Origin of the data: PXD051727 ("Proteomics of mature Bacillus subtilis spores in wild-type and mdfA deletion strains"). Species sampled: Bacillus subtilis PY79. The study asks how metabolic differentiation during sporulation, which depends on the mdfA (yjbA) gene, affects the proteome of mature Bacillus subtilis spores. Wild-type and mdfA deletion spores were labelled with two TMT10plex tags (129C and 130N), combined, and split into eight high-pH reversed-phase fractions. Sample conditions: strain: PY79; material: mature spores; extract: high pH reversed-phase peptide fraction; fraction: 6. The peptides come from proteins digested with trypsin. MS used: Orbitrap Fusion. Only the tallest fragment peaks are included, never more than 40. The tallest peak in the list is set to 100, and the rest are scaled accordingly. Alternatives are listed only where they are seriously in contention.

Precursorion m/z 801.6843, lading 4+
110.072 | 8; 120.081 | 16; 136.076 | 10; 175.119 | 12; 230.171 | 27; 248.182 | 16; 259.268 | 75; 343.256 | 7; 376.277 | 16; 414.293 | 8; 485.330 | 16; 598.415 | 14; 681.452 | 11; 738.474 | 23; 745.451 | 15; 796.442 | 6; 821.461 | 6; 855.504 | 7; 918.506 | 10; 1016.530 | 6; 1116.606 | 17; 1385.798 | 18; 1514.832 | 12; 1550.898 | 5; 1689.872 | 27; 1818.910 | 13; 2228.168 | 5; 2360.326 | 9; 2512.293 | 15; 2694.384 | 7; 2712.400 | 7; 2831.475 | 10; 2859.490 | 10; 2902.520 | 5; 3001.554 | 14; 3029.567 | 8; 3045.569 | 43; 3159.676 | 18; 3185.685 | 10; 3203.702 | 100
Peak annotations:
m/z 120.081: imm. F
m/z 136.076: imm. Y
m/z 175.119: y_1
m/z 230.171: cleaved tag
m/z 821.461: y_7
m/z 918.506: y_8
m/z 1116.606: y_10
m/z 1385.798: y_12
m/z 1514.832: y_13
m/z 1689.872: b_13
m/z 1818.910: b_14
m/z 2512.293: b_20
m/z 2694.384: b_22-H2O
m/z 2712.400: b_22
m/z 2831.475: a_23
m/z 2859.490: b_23
m/z 3029.567: b_25
m/z 3203.702: precursor
Best match: (+229.16)-TLATQGIQTYVFDELRPTPELSFAVR with a sodium ion in place of a proton (+21.982 Da) (unlocalised)
Conf.: 0.40
Lower-ranked matches: anything else (confidence 0.60)
Measured neutral mass: 3202.708 Da